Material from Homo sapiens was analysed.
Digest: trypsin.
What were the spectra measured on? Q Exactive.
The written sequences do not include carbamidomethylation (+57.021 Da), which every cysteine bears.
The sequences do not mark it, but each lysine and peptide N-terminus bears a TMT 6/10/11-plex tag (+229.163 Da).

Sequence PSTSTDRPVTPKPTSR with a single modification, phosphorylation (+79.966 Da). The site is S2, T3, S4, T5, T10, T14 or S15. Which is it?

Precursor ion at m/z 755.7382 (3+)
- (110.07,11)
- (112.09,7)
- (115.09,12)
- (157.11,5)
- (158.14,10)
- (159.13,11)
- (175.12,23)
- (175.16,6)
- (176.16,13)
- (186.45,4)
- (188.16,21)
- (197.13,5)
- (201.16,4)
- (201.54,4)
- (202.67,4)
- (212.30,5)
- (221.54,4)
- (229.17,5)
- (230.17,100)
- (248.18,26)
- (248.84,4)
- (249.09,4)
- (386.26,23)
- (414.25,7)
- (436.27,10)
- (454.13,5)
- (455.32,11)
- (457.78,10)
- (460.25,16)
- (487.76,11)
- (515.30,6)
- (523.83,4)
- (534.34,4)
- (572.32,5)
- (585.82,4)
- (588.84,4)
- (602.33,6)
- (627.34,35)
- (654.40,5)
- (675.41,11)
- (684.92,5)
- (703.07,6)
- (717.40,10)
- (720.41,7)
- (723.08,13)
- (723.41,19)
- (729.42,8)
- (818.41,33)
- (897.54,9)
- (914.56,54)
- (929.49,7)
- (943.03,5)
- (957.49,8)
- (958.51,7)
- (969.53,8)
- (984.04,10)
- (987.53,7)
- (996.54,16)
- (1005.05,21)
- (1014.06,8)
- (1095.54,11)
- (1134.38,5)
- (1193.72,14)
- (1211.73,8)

The modification is on T10: PSTSTDRPVT[Phospho]PKPTSR. What is seen for y6^2+ at 457.78, y4 at 460.25 and y6 at 914.56 fits T10 and does not fit T14. There is a fit between b7^2+ at 487.76, b9^2+ at 585.82 and b6 at 818.41 and T10, and none between b7^2+ at 487.76, b9^2+ at 585.82 and b6 at 818.41 and T5. The ions y6^2+ at 457.78, y4 at 460.25 and y6 at 914.56 fit T10 and not S15.

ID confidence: 0.99
Peaks accounted for:
112.09 Imm-R-NH3
157.11 y1-H2O
175.12 y1
230.17 intact tag
386.26 a2
414.25 b2
457.78 y6^2+
460.25 y4
487.76 b7^2+
515.30 b3
585.82 b9^2+
602.33 b4
627.34 b10-H3PO4^2+
675.41 y10-H3PO4^2+
723.08 parent-H3PO4^3+
723.41 parent-H3PO4^3+ isotope
818.41 b6
897.54 y6-NH3
914.56 y6
957.49 b7-NH3
1193.72 y9-H3PO4